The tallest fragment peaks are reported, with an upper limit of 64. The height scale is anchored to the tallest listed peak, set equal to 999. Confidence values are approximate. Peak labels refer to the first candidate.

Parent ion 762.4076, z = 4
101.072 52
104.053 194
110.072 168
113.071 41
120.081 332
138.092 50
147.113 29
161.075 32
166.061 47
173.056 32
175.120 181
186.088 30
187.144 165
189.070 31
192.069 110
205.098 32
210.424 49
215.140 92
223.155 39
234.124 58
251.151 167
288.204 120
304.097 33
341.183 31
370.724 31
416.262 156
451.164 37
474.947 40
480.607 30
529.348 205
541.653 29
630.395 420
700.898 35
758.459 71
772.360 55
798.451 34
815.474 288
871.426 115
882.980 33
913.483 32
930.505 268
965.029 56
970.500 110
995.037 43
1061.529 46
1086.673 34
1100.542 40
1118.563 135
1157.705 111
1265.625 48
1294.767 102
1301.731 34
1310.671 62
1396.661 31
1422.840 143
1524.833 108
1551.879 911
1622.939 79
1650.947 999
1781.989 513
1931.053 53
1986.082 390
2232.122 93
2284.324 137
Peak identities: 175.120 is y1 | 288.204 is y2 | 416.262 is y3 | 529.348 is y4 | 630.395 is y5 | 758.459 is y6 | 815.474 is y7 | 930.505 is y8 | 1061.529 is y9 | 1118.563 is y10 | 1265.625 is y11 | 1396.661 is y12 | 251.151 is b2 | 1086.673 is b10 | 1157.705 is b11 | 1294.767 is b12 | 1422.840 is b13 | 474.947 is b13+++ | 1551.879 is b14 | 1650.947 is b15 | 1781.989 is b16 | 965.029 is b17++ | 1986.082 is b18 | 2232.122 is b20 | 370.724 is y6-H2O++ | 798.451 is y7-NH3 | 913.483 is y8-NH3 | 1100.542 is y10-H2O | 882.980 is b16-NH3++ | 223.155 is a2 | 161.075 is GM-CO internal | 173.056 is DG internal | 186.088 is GQ internal | 187.144 is TL-CO internal | 189.070 is GM internal | 205.098 is FG internal | 215.140 is TL internal | 304.097 is GMD internal | 451.164 is FGMD internal | 101.072 is imm(Q) | 104.053 is imm(M) | 110.072 is imm(H) | 120.081 is imm(F)
Leading candidate: LHSVRLPGLIAHQEVMFGMDGQTLQIR (very strong)
Chemical formula: C134H220N40O37S2
Monoisotopic mass: 3045.6005 Da
Bond coverage: 18 of 26
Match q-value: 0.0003
Precursor neutral mass: 3045.601 Da

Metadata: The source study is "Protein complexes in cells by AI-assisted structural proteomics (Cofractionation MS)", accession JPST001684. The biological source of the sample is Bacillus subtilis subsp. subtilis str. 168. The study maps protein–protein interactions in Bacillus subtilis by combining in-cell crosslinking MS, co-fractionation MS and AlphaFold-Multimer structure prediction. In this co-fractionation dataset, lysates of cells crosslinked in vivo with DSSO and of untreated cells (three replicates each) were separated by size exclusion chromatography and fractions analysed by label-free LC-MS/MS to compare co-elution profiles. Experimental condition: strain: 168. The proteins had been digested by trypsin. The experiment used Q Exactive as its mass spectrometer.